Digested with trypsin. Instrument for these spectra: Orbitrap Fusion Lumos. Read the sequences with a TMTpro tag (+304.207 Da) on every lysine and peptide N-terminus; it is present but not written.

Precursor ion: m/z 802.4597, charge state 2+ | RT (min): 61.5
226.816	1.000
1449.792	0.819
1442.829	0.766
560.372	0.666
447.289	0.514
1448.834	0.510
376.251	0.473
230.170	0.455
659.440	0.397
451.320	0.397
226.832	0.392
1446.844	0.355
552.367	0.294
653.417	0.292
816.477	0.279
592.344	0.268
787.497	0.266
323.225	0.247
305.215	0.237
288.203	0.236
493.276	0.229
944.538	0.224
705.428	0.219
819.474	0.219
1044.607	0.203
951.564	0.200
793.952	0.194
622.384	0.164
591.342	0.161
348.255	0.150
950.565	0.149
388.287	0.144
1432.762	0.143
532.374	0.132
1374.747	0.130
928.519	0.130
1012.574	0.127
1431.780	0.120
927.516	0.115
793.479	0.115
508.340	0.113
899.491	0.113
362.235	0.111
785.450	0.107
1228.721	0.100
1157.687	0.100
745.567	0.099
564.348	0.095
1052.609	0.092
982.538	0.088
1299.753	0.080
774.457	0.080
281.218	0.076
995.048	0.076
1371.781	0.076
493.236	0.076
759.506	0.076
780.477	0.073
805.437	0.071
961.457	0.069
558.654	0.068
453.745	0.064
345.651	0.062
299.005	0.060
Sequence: GMVLNYNGK, firm
Chemical formula: C59[13C]14H120N14[15N]4O19S
Matched intensity: 19%
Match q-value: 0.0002
Order taken from the database: none
Peak identities: 305.215 whole tag | 362.235 b1+ | 451.320 y1+ | 493.276 b2+ | 508.340 y2+ | 564.348 a3+ | 592.344 b3+ | 622.384 y3+ | 705.428 b4+ | 785.450 y4+ | 793.952 parent-NH3++ | 819.474 b5+ | 899.491 y5+ | 982.538 b6+ | 1012.574 y6+
Likely also present: AALVQYTTK, 2+, precursor 801.99. Ions: 447.289 b2+ | 552.367 y2+ | 560.372 b3+ | 653.417 y3+ | 659.440 b4+ | 787.497 b5+ | 816.477 y4+ | 944.538 y5+ | 950.565 b6+